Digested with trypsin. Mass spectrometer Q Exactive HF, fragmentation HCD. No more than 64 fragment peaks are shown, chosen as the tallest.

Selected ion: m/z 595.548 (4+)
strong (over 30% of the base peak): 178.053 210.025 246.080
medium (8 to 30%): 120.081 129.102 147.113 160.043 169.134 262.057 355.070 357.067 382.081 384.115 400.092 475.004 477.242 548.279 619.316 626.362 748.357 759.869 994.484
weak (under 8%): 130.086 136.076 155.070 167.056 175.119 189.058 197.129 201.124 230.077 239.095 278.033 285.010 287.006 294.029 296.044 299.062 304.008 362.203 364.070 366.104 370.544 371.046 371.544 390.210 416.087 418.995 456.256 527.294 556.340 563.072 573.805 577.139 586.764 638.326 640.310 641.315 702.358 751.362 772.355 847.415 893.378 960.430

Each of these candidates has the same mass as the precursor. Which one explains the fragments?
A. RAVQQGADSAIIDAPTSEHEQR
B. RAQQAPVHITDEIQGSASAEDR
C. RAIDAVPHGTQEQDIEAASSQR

C: RAIDAVPHGTQEQDIEAASSQR. Count the b and y ions that match: 1 for A, 1 for B and 13 for C.

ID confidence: secure, 99%
Peak identities:
175.12 → y1
390.21 → y3
456.26 → b4
477.24 → y4
527.29 → b5
548.28 → y5
573.81 → b11++
619.32 → y6
626.36 → b6
638.33 → b12++
702.36 → b13++
748.36 → y7
751.36 → b14-NH3++
759.87 → b14++